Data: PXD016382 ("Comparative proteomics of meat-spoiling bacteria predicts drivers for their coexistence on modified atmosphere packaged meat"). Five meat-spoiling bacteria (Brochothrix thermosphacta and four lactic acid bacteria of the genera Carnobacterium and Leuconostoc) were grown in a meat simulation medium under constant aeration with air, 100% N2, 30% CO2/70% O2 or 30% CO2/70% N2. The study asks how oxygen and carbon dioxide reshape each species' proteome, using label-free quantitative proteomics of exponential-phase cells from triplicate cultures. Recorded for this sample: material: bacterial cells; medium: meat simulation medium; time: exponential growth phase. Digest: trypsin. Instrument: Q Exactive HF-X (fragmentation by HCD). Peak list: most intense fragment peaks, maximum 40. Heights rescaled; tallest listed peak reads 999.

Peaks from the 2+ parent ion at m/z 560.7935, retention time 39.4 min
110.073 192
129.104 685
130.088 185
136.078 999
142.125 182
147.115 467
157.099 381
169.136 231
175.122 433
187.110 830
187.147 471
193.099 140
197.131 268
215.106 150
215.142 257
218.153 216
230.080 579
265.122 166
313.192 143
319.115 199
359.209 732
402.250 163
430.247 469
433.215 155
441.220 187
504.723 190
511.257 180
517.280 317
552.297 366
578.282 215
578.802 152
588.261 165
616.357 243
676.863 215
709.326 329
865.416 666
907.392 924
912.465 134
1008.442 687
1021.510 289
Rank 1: VGVGVMHYMK (0.99)
Monoisotopic mass: 1119.5569 Da
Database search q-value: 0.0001
What each peak is: 136.078 is imm(Y); 129.104 is a2; 865.416 is y7; 147.115 is y1; 157.099 is b2; 709.326 is y5; 1021.510 is y9; 578.282 is y4; 110.073 is imm(H); 441.220 is y3; 130.088 is y1-NH3; 511.257 is y9²⁺; 433.215 is y7²⁺; 313.192 is b4